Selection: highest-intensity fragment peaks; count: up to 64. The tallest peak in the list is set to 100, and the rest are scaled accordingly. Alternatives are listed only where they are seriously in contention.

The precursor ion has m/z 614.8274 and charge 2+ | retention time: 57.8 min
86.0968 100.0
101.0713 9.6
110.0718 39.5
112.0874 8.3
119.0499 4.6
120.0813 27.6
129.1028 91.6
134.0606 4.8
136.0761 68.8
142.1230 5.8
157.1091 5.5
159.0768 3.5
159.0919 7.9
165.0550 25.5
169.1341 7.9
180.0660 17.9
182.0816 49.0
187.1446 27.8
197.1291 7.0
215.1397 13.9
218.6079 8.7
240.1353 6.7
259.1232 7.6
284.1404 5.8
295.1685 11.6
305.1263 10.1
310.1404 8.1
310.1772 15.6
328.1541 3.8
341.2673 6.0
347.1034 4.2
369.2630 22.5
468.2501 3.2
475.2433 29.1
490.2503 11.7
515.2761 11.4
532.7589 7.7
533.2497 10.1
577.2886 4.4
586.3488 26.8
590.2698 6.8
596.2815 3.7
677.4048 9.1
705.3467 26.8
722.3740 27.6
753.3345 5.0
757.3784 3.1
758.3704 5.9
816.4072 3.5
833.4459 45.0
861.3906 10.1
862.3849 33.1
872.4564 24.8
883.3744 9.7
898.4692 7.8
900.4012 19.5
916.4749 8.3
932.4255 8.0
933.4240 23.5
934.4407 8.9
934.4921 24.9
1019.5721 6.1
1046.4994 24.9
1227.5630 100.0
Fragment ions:
| m/z | ion |
|---|---|
| 86.0968 | Imm-L/I |
| 101.0713 | Imm-Q |
| 112.0874 | Imm-R-NH3 |
| 120.0813 | Imm-F |
| 136.0761 | Imm-Y |
| 159.0919 | Imm-W |
| 182.0816 | y1 |
| 295.1685 | y2 |
| 490.2503 | b3 |
| 577.2886 | b4 |
| 705.3467 | b5 |
| 722.3740 | y6-NH3 |
| 816.4072 | b6-NH3 |
| 833.4459 | b6 |
| 916.4749 | b7-H2O |
| 934.4921 | b7 |
Putative peptide: RFWSQKTLY
P(correct): 0.99
Elemental formula: C59H85N15O14
Monoisotopic mass: 1227.6400 Da
Error: +0.2 ppm
Share of listed intensity explained: 37%
Cleavages seen: 6 of 8
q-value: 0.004
Protein: Chromatin-remodeling ATPase INO80 (INO80, Q9ULG1)
Location: 610-618
Organism: Homo sapiens
Measured neutral mass: 1227.640 Da
Order taken from the database: R1-W3

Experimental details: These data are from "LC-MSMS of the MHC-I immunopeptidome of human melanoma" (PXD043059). The biological material was derived from Homo sapiens. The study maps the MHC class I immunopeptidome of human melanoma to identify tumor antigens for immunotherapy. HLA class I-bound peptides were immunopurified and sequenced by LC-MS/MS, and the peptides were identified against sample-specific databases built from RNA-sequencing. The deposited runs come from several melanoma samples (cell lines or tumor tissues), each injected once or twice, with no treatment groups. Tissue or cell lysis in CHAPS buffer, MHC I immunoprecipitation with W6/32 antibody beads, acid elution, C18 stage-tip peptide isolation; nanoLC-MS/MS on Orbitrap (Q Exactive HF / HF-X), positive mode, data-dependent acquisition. Conditions of this sample: extract: MHC class I immunoprecipitated peptides. Note that the peptides were measured with no protease digestion.